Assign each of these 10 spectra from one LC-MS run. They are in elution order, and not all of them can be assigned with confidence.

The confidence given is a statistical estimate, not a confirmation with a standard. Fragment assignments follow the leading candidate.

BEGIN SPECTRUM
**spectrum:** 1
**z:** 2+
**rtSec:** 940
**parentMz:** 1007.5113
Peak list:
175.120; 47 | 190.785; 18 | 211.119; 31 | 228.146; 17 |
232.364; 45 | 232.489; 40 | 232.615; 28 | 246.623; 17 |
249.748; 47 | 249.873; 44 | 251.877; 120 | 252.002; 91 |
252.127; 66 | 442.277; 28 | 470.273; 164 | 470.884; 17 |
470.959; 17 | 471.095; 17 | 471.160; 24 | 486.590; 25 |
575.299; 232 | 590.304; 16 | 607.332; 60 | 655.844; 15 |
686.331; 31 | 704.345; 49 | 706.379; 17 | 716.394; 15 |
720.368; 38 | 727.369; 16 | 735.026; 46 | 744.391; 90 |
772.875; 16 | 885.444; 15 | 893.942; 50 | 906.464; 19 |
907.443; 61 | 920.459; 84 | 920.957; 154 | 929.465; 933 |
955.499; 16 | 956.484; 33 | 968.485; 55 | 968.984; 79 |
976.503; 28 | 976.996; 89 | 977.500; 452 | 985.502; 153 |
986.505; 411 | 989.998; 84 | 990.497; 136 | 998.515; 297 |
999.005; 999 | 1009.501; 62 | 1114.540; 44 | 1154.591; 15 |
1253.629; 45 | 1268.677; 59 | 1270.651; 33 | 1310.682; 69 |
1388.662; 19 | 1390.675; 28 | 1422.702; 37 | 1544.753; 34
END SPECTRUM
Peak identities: none
Proposed sequence: no reliable match

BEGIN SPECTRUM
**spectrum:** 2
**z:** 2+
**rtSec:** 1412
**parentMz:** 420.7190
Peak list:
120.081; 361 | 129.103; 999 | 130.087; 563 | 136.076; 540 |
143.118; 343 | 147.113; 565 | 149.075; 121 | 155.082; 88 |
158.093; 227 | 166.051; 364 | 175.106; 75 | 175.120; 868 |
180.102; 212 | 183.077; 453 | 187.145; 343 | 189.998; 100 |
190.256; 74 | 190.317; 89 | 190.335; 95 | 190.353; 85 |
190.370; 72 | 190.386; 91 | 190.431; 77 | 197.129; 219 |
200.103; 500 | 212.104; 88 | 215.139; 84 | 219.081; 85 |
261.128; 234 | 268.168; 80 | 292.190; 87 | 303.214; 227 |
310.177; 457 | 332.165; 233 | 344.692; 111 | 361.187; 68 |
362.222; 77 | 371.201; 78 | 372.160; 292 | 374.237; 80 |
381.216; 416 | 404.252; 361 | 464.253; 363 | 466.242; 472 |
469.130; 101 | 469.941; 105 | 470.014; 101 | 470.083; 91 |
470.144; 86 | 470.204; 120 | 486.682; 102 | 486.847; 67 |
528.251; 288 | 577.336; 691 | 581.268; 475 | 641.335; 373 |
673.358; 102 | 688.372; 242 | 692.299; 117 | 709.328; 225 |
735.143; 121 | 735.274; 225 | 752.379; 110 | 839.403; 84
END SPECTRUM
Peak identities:
  129.103 y1-H2O+
  130.087 y1-NH3+
  136.076 Y immonium
  147.113 y1+
  183.077 b2-NH3+
  200.103 b2+
  310.177 y2+
  332.165 int(IM[Oxidation]A)
  381.216 y3+
  464.253 y4-CH4SO+
  528.251 y4+
  577.336 y5-CH4SO+
  641.335 y5+
Proposed sequence: AQIM[Oxidation]AYK 90%

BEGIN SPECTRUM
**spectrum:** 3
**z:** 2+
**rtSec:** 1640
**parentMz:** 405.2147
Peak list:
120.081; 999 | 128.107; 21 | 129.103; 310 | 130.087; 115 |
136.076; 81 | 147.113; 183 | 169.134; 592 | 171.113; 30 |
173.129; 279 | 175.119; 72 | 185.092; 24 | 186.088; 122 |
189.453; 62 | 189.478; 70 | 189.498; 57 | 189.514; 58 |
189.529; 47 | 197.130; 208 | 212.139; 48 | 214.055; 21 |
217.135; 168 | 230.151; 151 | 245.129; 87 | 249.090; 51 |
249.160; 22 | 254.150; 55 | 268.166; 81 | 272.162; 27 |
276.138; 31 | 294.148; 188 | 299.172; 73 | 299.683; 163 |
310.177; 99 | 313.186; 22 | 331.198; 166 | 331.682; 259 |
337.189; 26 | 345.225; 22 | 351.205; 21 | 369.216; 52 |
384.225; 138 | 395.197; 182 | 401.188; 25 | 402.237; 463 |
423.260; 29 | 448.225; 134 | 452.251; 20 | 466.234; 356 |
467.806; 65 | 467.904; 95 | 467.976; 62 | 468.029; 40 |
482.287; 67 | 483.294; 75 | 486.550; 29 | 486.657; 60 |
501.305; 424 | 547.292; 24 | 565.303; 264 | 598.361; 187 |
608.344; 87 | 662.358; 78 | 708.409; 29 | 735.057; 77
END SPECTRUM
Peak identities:
  120.081 F immonium
  129.103 y1-H2O+
  130.087 y1-NH3+
  147.113 y1+
  217.135 a2+
  230.151 y2-CH4SO+
  245.129 b2+
  254.150 int(VAT-H2O)
  268.166 int(PVA)
  272.162 int(VAT)
  276.138 y2-H2O+
  294.148 y2+
  299.683 y6-CH4SO++
  331.198 y3-CH4SO+
  331.682 y6++
  369.216 int(PVAT)
  395.197 y3+
  402.237 y4-CH4SO+
  448.225 y4-H2O+
  466.234 y4+
  501.305 y5-CH4SO+
  547.292 y5-H2O+
  565.303 y5+
  598.361 y6-CH4SO+
  662.358 y6+
Proposed sequence: FPVATM[Oxidation]K 99%

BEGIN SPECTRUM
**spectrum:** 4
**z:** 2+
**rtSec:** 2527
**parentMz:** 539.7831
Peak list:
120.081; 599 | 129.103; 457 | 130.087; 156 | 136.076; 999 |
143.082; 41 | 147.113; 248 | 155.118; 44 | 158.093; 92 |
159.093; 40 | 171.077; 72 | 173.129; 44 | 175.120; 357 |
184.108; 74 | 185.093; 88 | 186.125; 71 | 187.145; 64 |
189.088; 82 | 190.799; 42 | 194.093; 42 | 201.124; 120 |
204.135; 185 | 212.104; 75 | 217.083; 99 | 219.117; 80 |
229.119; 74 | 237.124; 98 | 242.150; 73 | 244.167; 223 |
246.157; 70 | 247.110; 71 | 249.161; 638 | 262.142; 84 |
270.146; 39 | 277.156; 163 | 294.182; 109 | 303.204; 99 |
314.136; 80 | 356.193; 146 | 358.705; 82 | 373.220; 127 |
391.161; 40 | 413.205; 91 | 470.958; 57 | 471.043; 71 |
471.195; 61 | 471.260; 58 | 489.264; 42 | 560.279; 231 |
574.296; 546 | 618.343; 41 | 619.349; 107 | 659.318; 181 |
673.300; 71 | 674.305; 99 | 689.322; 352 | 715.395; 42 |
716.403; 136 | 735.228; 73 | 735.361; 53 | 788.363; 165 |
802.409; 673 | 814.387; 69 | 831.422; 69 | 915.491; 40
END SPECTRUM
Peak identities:
  136.076 Y immonium
  158.093 y1-NH3+
  175.120 y1+
  184.108 int(NP-CO)
  201.124 int(LD-CO)
  212.104 int(NP)
  229.119 int(LD)
  249.161 a2+
  277.156 b2+
  356.193 y3-NH3+
  373.220 y3+
  574.296 y5+
  689.322 y6+
  802.409 y7+
  915.491 y8+
Proposed sequence: YLLDSNPTR 99%

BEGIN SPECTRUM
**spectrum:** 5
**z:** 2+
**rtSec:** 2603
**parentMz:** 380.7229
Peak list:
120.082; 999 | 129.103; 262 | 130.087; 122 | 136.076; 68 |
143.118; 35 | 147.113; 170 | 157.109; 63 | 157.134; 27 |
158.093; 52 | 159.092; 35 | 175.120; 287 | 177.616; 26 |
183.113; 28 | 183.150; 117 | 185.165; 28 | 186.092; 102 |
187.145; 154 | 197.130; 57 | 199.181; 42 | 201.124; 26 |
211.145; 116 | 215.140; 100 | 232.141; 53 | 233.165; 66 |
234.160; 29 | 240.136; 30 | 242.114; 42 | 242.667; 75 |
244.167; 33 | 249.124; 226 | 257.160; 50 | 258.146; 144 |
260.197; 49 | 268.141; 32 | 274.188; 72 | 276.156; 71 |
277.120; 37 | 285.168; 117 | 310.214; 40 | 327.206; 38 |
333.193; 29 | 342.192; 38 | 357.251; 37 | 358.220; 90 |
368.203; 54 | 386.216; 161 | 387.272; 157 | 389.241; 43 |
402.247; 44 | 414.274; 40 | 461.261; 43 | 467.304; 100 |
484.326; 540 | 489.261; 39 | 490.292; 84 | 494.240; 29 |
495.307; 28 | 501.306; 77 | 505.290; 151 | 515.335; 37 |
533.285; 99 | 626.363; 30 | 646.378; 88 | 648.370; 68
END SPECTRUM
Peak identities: none
Proposed sequence: none found

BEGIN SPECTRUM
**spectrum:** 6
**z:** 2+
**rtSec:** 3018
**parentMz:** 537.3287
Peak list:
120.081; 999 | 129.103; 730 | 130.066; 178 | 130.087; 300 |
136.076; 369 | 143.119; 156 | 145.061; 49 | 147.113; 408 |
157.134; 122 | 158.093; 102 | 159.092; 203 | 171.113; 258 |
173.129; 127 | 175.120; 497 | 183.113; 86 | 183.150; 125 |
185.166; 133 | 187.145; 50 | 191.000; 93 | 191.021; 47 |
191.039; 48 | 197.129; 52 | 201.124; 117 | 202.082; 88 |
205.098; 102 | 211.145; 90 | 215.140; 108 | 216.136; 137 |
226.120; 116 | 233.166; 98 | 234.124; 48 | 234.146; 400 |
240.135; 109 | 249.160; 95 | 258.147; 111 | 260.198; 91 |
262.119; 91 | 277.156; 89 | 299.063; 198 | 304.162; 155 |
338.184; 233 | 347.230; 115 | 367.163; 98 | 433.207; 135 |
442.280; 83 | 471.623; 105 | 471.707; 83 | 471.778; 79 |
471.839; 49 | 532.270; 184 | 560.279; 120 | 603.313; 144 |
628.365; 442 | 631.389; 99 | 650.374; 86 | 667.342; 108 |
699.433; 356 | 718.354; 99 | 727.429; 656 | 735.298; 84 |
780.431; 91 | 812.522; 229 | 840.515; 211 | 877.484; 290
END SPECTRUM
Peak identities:
  129.103 y1-H2O+
  130.087 y1-NH3+
  147.113 y1+
  159.092 W immonium
  215.140 y4-NH3++
  216.136 y2-H2O+
  234.146 y2+
  347.230 y3+
  442.280 b4+
  628.365 b5+
  699.433 a6+
  727.429 b6+
  812.522 a7+
  840.515 b7+
Proposed sequence: TRALWVISK 85% / another sequence or form 15%

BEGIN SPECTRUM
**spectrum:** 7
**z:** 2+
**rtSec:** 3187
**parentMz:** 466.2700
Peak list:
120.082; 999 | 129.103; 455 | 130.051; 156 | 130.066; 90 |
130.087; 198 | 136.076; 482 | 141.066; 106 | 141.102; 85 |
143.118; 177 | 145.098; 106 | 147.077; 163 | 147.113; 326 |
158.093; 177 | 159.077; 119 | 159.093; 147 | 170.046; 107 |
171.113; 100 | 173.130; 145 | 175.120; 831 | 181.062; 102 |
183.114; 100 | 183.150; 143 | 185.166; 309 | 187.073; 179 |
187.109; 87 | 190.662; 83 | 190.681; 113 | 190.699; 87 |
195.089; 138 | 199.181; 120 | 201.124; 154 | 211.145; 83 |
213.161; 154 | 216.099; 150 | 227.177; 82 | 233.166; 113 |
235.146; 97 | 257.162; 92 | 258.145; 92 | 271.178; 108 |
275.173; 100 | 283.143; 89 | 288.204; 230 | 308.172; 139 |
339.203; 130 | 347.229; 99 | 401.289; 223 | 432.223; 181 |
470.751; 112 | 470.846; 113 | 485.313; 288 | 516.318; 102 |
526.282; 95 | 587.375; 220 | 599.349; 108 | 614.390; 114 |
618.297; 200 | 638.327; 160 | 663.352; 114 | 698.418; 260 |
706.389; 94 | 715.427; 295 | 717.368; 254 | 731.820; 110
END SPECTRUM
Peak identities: none
Proposed sequence: unassigned

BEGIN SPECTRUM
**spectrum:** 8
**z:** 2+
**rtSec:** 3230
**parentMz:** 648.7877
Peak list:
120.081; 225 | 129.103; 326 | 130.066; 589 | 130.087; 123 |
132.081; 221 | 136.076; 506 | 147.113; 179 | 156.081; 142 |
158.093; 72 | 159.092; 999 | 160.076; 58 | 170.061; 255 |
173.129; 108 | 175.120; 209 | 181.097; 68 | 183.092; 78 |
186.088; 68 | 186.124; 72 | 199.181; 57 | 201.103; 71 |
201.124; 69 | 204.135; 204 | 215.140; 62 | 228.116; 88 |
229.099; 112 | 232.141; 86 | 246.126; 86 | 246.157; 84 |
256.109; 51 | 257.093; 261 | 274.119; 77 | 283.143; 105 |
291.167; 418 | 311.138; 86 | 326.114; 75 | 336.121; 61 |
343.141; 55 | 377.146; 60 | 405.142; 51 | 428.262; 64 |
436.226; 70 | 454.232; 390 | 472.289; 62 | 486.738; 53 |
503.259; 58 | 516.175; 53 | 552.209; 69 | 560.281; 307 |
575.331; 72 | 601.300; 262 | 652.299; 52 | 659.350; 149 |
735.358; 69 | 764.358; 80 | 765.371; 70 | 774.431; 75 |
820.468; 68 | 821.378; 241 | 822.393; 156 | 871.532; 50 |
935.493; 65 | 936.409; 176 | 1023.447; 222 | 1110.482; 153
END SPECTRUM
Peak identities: none
Proposed sequence: none found

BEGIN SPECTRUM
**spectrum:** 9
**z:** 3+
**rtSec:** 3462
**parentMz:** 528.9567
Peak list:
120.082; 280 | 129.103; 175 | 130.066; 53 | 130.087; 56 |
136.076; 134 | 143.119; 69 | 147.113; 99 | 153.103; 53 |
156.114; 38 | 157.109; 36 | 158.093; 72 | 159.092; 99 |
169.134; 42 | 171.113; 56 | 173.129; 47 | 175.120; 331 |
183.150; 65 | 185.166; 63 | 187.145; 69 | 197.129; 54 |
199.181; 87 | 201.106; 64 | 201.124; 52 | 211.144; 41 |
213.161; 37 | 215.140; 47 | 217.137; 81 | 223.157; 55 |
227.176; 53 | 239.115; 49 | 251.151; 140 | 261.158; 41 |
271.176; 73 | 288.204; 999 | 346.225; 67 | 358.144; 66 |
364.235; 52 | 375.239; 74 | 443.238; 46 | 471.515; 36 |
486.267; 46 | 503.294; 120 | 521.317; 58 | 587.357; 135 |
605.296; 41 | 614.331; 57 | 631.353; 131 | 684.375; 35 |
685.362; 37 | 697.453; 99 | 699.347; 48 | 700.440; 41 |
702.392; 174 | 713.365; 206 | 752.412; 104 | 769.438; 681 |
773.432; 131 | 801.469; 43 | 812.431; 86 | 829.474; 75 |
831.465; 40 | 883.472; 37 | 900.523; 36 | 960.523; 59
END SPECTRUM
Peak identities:
  120.082 F immonium
  143.119 int(VA-CO)
  157.109 y1-H2O+
  158.093 y1-NH3+
  171.113 int(VA)
  173.129 int(SL-CO)
  175.120 y1+
  199.181 int(LL-CO)
  201.124 int(SL)
  223.157 a2+
  227.176 int(LL)
  251.151 b2+
  261.158 int(LF)
  271.176 y2-NH3+
  288.204 y2+
  346.225 b3-H2O+
  364.235 b3+
  375.239 y3+
  486.267 y4-NH3+
  503.294 y4+
  614.331 y5-NH3+
  631.353 y5+
  684.375 y6-H2O+
  685.362 y6-NH3+
  702.392 y6+
  713.365 b6+
  773.432 y7+
  812.431 b7+
  883.472 b8+
Proposed sequence: HLLFSDVAAQQSLR 99%

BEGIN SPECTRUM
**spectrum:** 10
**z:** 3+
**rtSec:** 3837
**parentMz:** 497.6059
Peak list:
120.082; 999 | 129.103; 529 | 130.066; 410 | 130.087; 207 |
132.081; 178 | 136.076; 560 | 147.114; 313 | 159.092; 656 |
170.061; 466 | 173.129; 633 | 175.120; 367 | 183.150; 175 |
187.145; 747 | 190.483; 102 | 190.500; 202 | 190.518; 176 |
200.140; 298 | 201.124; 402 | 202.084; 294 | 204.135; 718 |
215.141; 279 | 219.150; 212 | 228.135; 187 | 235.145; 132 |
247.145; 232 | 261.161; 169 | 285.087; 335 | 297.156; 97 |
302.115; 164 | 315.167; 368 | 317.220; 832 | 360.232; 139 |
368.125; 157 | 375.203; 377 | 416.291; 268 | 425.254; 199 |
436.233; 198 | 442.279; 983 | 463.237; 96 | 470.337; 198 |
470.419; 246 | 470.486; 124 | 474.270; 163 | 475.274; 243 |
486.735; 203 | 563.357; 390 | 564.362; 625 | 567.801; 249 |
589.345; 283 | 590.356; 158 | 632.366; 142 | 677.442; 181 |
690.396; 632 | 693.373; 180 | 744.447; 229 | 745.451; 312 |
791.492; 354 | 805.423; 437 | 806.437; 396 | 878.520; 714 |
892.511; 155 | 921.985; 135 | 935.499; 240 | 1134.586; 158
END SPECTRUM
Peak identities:
  120.082 F immonium
  175.120 y1+
  436.233 y3+
  567.801 y9++
  693.373 y5+
  935.499 y7+
  1134.586 y9+
Proposed sequence: AATLAQELEKFNR 90%

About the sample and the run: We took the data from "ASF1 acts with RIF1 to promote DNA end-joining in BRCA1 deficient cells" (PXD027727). In terms of species, the sample is from Homo sapiens. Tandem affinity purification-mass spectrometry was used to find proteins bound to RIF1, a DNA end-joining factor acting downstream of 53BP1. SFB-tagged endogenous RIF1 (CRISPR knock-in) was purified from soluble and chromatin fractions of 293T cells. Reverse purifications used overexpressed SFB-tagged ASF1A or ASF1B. Sample conditions: strain: HEK293T; material: cells; genotype: SFB tag knock-in at endogenous RIF1 N-terminus; treatment: bait: SFB-RIF1; extract: chromatin fraction, tandem affinity purification. Protease for the digest: trypsin. Acquisition details: instrument Q Exactive HF, fragmentation HCD.